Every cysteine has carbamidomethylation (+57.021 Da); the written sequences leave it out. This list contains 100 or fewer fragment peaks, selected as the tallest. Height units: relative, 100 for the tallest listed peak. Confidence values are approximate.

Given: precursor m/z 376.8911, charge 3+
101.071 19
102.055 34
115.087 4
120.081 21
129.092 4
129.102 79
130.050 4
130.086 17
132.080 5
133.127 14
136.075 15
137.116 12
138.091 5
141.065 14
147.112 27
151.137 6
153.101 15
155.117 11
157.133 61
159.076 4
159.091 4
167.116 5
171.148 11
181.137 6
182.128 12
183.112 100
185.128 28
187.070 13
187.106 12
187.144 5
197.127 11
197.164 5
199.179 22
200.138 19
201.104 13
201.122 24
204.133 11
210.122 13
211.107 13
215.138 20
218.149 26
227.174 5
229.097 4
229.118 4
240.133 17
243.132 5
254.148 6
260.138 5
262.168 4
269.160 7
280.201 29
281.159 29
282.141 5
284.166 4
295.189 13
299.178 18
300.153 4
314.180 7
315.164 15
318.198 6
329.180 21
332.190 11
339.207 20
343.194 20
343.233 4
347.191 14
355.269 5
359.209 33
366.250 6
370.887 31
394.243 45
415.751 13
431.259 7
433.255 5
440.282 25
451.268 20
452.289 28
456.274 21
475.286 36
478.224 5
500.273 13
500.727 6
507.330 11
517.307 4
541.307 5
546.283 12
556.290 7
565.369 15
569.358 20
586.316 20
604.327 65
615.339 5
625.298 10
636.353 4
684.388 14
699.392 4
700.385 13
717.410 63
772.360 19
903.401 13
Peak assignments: 147.112 = y1, 218.149 = y2, 347.191 = y3, 475.286 = y4, 604.327 = y5, 717.410 = y6, 359.209 = y6^2, 415.751 = y7^2, 451.268 = y8^2, 129.102 = y1-18, 130.086 = y1-17, 201.122 = y2-17, 329.180 = y3-18, 586.316 = y5-18, 700.385 = y6-17, 210.122 = b2-18, 211.107 = b2-17, 281.159 = b3-18, 282.141 = b3-17, 394.243 = b4-18, 507.330 = b5-18, 101.071 = a1, 200.138 = a2, 370.887 = precursor-18^3, 500.273 = internal IEKE, 102.055 = E immonium
Top candidate: QVAIIEKEAK
Certainty: secure, 99%
Modifications: none
Formula: C50H89N13O16
Precursor mass error: -3.1 ppm
Backbone bonds with an ion: 8 of 9
Protein: Serine/threonine-protein kinase TAO3 (TAOK3, Q9H2K8)
Organism: Homo sapiens
Residues whose order the peaks leave open: Q1-V2

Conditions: The biological source of the sample is Homo sapiens. Protein cleavage by trypsin. The experiment used HCD for fragmentation.